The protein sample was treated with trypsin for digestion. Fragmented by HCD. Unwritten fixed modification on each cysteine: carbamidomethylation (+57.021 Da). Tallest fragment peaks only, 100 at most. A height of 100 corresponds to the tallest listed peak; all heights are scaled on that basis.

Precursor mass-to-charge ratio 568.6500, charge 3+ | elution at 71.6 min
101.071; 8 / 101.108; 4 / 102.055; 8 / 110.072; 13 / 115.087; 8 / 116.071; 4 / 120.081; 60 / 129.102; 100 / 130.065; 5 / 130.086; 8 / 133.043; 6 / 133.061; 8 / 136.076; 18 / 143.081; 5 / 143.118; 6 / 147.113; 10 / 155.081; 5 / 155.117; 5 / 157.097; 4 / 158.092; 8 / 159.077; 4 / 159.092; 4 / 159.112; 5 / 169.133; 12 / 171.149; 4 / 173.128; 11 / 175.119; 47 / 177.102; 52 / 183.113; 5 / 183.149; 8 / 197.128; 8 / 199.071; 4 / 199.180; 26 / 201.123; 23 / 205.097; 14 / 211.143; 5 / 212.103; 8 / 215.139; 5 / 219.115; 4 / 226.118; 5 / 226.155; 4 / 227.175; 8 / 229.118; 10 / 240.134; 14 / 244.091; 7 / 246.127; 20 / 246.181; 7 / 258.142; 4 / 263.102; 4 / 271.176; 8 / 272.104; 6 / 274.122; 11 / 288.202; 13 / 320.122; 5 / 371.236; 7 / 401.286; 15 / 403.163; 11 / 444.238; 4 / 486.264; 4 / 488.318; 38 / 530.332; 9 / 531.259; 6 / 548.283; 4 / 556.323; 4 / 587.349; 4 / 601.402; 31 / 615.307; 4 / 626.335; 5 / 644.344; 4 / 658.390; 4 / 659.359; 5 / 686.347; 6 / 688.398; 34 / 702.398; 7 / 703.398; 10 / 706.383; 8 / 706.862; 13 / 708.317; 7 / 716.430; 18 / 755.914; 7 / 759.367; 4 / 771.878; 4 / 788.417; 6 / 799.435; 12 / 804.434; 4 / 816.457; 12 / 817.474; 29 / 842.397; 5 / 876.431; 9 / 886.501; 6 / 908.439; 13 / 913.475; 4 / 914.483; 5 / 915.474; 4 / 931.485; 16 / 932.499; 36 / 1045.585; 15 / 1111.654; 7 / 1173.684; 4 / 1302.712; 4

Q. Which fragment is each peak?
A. y1 175.119, y2 288.202, y3 401.286, y4 488.318, y5 601.402, y6 716.430, y7 817.474, y8 932.499, y9 1045.585, y10 1173.684, y10^2 587.349, y11 1302.712, y13^2 788.417, b4 531.259, b5 659.359, b7^2 444.238, y1-NH3 158.092, y2-NH3 271.176, y8-H2O 914.483, y8-NH3 915.474, b2-NH3 272.104, a1 101.108, int(CLE) 403.163, Imm-E 102.055, Imm-C(cam) 133.043

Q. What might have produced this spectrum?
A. KCLEKLDTDISLIR (secure)

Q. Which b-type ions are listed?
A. b4, b5 and b7.